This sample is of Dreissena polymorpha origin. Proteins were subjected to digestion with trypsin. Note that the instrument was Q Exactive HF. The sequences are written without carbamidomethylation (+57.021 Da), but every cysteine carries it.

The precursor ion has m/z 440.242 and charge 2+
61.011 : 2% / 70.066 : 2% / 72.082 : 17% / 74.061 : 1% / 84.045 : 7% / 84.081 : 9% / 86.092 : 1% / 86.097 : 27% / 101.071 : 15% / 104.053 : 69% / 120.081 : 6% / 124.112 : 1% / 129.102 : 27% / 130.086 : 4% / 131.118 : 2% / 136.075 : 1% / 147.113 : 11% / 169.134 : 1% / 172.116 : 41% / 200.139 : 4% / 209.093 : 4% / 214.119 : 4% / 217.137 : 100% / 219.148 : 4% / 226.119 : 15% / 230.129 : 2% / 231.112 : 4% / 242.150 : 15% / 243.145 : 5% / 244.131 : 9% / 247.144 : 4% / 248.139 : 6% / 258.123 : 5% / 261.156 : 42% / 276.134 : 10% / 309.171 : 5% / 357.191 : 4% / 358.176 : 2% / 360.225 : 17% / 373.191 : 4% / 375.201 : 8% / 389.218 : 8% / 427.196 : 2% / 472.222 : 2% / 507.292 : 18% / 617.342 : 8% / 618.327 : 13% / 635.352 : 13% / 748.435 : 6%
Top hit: MLQFVNK - 99%
Formula: C40H66N10O10S | Monoisotopic mass: 878.4684 Da | Species: Dreissena polymorpha
What each peak is: 72.082 = immonium V, 84.045 = immonium Q-17, 84.081 = immonium K-17, 86.097 = immonium L/I, 101.071 = immonium Q, 104.053 = immonium M, 120.081 = immonium F, 129.102 = y1-18, 130.086 = y1-17, 147.113 = y1, 214.119 = internal VN, 217.137 = a2, 219.148 = internal FV-28, 242.150 = internal LQ, 243.145 = y2-18, 244.131 = y2-17, 247.144 = internal FV, 248.139 = internal QF-28, 261.156 = y2, 276.134 = internal QF, 360.225 = y3, 373.191 = b3, 375.201 = internal QFV, 389.218 = internal LQF, 507.292 = y4, 618.327 = y5-17, 635.352 = y5, 748.435 = y6